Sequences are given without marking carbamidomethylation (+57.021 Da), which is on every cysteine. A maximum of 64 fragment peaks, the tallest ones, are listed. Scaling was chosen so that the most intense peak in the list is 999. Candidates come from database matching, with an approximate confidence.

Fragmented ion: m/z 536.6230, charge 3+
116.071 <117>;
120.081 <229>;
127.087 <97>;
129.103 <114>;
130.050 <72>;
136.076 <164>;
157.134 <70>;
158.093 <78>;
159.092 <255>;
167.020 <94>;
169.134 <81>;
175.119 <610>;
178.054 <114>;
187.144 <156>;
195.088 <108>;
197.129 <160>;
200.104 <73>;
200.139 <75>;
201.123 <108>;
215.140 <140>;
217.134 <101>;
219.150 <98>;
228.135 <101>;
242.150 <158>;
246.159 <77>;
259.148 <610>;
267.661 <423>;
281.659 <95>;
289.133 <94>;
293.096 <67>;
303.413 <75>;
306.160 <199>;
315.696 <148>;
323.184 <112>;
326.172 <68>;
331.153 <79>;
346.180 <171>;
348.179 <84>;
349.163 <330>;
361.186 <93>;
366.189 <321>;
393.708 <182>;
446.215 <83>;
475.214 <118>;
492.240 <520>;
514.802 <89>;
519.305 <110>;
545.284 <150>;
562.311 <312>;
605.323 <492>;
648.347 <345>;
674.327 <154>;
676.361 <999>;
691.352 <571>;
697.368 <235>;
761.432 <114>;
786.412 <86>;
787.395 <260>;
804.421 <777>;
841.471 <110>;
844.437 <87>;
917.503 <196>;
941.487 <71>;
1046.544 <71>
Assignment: HGK[Carbamyl]PVEIQALWMR
Match probability: 0.90
PTMs: carbamylation on K3; Molecular formula: C72H114N22O18S; Matched intensity: 52%; Protein match: Putative Glycogen debranching enzyme (NITINOP_2710, A0A0S4L0X7); Residues the ladder does not order: H1-G2, P4-V5, I7-Q8
Fragment assignments:
- 676.36: y5
- 175.12: y1
- 691.35: b6
- 492.24: y3
- 605.32: y4
- 349.16: b3-NH3
- 366.19: b3
- 562.31: b5
- 159.09: imm. W
- 306.16: y2
- 917.50: y7
- 346.18: b6^2
- 197.13: internal-PV
- 242.15: internal-IQ
- 674.33: b6-NH3
- 545.28: b5-NH3
- 475.21: y3-NH3
- 195.09: b2
- 281.66: b5^2
- 289.13: y2-NH3
- 348.18: b3-H2O
- 446.22: b4-NH3
- 169.13: internal-PV-CO
- 158.09: y1-NH3
- 200.10: internal-QA
- 1046.54: y8
- 326.17: internal-PVE

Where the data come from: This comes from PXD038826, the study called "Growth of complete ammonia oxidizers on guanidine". The biological source of the sample is Candidatus Nitrospira inopinata. Enzyme: trypsin. MS instrument: Q Exactive HF | fragmentation: HCD.